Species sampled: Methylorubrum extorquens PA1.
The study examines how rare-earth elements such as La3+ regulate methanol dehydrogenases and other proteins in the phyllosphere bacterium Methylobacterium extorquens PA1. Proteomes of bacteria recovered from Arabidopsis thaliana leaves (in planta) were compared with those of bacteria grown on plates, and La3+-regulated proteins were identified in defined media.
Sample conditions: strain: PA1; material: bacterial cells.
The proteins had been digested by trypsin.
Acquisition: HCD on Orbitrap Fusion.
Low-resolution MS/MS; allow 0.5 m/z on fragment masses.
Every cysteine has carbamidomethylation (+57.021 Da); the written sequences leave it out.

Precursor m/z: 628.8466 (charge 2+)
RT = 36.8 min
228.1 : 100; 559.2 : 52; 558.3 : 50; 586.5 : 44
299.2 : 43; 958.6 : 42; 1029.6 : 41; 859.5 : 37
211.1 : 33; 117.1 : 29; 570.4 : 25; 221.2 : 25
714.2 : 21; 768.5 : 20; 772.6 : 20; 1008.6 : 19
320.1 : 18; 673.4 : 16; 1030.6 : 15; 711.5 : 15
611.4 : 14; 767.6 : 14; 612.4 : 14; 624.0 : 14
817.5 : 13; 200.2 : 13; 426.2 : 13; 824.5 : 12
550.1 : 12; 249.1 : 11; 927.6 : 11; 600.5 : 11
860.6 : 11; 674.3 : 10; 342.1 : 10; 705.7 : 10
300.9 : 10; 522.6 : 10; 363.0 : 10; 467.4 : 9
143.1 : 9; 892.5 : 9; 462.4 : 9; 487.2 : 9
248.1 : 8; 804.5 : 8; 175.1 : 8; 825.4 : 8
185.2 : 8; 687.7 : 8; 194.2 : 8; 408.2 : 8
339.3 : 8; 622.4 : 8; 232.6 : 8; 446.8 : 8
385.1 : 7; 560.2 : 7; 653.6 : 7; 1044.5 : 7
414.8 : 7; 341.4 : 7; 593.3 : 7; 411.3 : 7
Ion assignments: b2 (228.1), y5 (559.2), b3 (299.2), y9 (958.6), y10 (1029.6), y8 (859.5), b2-NH3 (211.1), y7 (772.6), y6 (673.4), y10 13C (1030.6), a2 (200.2), y8 13C (860.6), y3 (363.0), b5-H2O (467.4), y4 (462.4), y2 (248.1), y5 13C (560.2)
Hits:
- VQAVSVNPVDTK - almost certain, 99%
Modifications: none | Calculated monoisotopic mass: 1255.6772 Da | Error: +1.1 ppm | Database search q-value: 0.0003 | Neutral mass: 1255.679 Da | Residues whose order the peaks leave open: V1-Q2, T11-K12